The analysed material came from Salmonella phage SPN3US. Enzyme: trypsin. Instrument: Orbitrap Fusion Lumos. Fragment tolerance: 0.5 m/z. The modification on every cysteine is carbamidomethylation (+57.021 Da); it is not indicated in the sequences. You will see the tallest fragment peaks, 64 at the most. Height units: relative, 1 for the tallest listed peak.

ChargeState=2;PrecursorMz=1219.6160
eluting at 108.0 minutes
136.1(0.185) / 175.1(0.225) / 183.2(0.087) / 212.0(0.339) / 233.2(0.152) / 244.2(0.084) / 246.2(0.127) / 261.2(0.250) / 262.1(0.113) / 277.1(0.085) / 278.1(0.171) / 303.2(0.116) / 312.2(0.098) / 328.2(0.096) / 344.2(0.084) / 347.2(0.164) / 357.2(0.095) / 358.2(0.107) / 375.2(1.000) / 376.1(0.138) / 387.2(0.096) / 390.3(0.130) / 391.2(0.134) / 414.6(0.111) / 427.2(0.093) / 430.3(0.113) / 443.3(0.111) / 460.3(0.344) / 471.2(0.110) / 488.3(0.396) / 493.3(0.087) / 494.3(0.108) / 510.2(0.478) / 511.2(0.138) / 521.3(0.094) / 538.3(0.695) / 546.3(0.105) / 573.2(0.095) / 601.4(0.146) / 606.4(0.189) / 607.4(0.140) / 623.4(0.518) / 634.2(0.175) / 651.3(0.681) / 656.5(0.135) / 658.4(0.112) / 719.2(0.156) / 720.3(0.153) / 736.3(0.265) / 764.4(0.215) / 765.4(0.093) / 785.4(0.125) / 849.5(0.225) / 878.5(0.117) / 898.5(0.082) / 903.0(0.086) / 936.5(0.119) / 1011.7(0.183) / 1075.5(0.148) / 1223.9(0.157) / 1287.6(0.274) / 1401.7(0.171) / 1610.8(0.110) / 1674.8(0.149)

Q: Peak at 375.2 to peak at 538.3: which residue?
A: Delta = 163.1; match: tyrosine (Y) (residue mass 163.1).

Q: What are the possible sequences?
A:
1. YPNYILGDTNPDLIELLTM[+15.9949]AR	very strong, 99%

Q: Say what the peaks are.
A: 375.2 b3; 538.3 b4; 651.3 b5; 623.4 a5; 510.2 a4; 1287.6 y11; 736.3 a6; 261.2 b2; 175.1 y1; 849.5 y7; 764.4 b6; 634.2 b5-NH3; 1401.7 y12; 347.2 a3; 233.2 a2; 1674.8 y15; 1075.5 y9; 246.2 y2; 936.5 b8; 494.3 y4; 358.2 b3-NH3; 357.2 b3-H2O; 521.3 b4-NH3; 765.4 b6 isotope

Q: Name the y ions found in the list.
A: y1, y2, y4, y7, y9, y11, y12 and y15.